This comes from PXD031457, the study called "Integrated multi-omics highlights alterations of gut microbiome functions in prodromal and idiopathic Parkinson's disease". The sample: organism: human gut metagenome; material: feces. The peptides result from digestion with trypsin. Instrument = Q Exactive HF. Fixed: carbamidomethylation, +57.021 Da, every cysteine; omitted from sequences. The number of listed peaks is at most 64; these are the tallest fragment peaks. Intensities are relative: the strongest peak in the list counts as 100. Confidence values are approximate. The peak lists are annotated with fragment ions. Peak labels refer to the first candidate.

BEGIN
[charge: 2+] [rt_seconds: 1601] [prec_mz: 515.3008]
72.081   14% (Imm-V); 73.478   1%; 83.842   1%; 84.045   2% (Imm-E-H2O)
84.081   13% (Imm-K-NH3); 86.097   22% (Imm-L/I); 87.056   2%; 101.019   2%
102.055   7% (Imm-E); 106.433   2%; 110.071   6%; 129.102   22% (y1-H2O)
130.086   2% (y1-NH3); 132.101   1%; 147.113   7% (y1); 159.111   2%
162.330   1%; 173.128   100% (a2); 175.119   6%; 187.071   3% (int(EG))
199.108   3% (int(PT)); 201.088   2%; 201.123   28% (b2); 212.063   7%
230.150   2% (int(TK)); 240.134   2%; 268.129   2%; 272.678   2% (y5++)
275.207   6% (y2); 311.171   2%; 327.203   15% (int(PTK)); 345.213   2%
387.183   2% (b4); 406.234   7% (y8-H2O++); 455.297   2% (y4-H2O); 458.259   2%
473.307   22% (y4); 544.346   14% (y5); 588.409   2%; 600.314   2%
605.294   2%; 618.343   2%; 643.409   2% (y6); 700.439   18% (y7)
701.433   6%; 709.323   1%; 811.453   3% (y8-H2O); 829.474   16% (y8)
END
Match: SLEGVAPTKK
Estimated confidence: 0.99
Formula: C45H80N12O15 | Theoretical neutral mass: 1028.5866 Da | Explained intensity: 85% | Measured neutral mass: 1028.587 Da | Residues whose order the peaks leave open: S1-L2, P7-T8